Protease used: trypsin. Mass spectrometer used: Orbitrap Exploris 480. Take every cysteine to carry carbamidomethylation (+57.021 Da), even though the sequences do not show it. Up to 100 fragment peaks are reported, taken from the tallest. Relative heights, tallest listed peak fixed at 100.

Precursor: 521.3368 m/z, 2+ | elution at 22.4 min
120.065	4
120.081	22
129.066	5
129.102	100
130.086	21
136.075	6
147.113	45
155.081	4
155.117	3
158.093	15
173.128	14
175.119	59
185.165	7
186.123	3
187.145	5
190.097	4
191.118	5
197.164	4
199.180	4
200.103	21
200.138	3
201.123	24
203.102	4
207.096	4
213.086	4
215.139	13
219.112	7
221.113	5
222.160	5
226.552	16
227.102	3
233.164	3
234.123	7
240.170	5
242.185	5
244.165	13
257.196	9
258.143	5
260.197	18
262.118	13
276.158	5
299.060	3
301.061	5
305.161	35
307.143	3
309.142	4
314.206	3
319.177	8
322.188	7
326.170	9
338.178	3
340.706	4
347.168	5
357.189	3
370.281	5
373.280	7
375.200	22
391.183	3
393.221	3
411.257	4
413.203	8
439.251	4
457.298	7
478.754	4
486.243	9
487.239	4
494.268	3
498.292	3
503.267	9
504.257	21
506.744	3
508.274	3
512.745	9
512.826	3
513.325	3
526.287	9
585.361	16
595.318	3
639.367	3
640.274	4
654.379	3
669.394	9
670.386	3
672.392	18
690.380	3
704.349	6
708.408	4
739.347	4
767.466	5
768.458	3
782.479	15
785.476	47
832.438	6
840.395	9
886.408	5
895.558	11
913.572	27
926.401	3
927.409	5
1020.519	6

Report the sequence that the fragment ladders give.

For the precursor at m/z 521.3368 in charge state 2+, the neutral mass is 1040.659 Da.

y series, reading in from the C-terminus, initial value water plus a proton (19.018):
y1 147.113: +128.095 = K
y2 260.197: +113.084 = L/I
y3 373.280: +113.083 = L/I
y5 585.361: +212.081 = possibly D + P
y6 672.392: +87.031 = S
y7 785.476: +113.084 = L/I
y8 913.572: +128.096 = K
Step from the final y ion to the whole peptide (MH+): 128.09 = K

b ions in order from the N-terminus, measured from a proton (1.007):
b2 257.196: +256.189 = a mass that would fit K + K
b3 370.281: +113.085 = L/I
b? 669.394: +299.113 = a gap of unknown composition
b? 782.479: +113.085 = L/I
b? 895.558: +113.079 = L/I
How far from the last b ion to MH+ minus water? 128.10 = K

What the steps support is KKLS(212.081 Da)LLK; they leave the rest open. L is written for L/I.

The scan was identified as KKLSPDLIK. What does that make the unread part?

The gap of 212.081 is PD, calculated 212.080.
Peptide mass: 1040.659 Da (calculated).

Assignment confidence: secure
Matched peaks: y(1)-H2O = 129.102; y(7) = 785.476; y(1) = 147.113; y(8) = 913.572; y(1)-NH3 = 130.086; y(6) = 672.392; y(2) = 260.197; y(5) = 585.361; b(7) = 782.479; b(8) = 895.558; int PDL = 326.170; b(6) = 669.394; b(2) = 257.196; int LSPD = 413.203; y(3) = 373.280; y(2)-H2O = 242.185; y(7)-H2O = 767.466; b(3) = 370.281; b(2)-NH3 = 240.170; prec-NH3 2+ isotope = 513.325; y(6)-H2O = 654.379; y(7)-NH3 = 768.458; prec-NH3 2+ = 512.826